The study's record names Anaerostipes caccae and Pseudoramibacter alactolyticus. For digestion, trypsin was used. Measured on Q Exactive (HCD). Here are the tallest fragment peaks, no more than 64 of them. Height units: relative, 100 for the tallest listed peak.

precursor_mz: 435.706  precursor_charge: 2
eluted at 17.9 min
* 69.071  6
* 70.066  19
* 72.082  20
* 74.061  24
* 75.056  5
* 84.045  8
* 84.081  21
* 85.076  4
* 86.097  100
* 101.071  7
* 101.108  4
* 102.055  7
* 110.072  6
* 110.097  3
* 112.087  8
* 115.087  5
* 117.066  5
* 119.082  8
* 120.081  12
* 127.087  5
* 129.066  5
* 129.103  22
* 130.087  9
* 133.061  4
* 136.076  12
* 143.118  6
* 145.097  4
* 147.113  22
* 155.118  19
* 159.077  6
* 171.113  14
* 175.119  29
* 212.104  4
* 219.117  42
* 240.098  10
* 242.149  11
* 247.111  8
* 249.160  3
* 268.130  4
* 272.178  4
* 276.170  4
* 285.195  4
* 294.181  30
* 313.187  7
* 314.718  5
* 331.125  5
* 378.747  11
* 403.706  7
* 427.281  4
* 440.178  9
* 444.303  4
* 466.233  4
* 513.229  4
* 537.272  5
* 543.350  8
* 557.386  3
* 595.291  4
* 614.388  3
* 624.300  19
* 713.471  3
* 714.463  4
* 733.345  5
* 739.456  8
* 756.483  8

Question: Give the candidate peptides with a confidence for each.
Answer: M(+15.99)VSAGDFK (almost certain)

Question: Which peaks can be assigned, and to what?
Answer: 219.117 (a2), 294.181 (y2), 147.113 (y1), 129.103 (y1-H2O), 84.081 (imm(K-NH3)), 72.082 (imm(V)), 624.300 (y6), 120.081 (imm(F)), 130.087 (y1-NH3), 247.111 (b2), 403.706 (p-CH4SO++), 331.125 (SAGD internal), 537.272 (y5), 466.233 (y4), 101.108 (imm(K)), 513.229 (b6-CH4SO), 276.170 (y2-H2O)
Probably co-isolated: IGAAIIRR [z=2] - 171.113 (b2), 175.119 (y1), 242.149 (b3), 313.187 (b4), 444.303 (y3), 557.386 (y4), 756.483 (y7)